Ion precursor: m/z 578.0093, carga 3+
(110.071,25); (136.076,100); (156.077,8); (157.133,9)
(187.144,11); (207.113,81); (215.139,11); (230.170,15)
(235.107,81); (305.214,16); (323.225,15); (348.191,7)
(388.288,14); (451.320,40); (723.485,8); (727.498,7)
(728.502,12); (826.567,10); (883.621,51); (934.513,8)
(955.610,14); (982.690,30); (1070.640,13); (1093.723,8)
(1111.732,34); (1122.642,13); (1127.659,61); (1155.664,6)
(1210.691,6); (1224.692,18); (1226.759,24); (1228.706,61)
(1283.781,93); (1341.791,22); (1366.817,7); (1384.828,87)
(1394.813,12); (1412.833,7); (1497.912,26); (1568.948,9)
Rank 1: YALTGDEVK[TMTpro]K[TMTpro] [firm, 99%]
Modifications: a TMTpro tag on K9 and a TMTpro tag on K10
Elemental formula: C66[13C]14H132N14[15N]4O23
Precursor error: -0.2 ppm
Bonds covered: 9 of 9
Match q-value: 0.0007
Measured neutral mass: 1731.006 Da
Order not shown by the fragments: none
Peak identities: imm Y 136.08 | int(LT-CO) 187.14 | a2 207.11 | int(LT) 215.14 | b2 235.11 | whole tag 305.21 | b3 348.19 | y1 451.32 | y2 883.62 | y3 982.69 | y4-H2O 1093.72 | y4 1111.73 | y5 1226.76 | y6 1283.78 | y7-H2O 1366.82 | y7 1384.83 | y8 1497.91 | y9 1568.95

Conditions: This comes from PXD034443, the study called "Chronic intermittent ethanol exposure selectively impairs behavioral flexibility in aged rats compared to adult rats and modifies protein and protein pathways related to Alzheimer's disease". The sample was sourced from Rattus norvegicus. The sample was digested using trypsin. Instrument | Q Exactive HF.